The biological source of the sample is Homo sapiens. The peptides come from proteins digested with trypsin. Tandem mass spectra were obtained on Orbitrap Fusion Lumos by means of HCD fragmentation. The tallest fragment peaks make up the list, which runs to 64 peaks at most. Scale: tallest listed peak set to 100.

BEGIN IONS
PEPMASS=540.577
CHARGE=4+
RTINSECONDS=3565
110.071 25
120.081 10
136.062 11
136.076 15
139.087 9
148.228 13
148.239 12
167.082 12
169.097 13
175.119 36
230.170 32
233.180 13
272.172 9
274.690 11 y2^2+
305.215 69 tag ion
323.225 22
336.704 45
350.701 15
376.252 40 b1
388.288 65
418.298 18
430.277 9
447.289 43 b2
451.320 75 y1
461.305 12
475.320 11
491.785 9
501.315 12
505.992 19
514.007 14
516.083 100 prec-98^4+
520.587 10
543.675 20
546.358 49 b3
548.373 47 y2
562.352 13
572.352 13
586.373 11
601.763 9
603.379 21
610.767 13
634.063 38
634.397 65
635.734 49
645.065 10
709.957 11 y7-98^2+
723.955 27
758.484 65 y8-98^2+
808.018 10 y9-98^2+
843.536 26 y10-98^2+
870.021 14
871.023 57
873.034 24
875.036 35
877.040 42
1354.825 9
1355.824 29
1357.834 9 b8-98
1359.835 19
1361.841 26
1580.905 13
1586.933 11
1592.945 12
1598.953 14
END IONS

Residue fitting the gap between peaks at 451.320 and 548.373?
It works out to 97.053, which fits proline (P) (residue mass 97.053).

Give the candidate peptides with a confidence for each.
1. [TMTpro]-AAVPS[Phospho]VNK[TMTpro]RPK[TMTpro] [0.99]

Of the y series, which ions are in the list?
y1 and y2.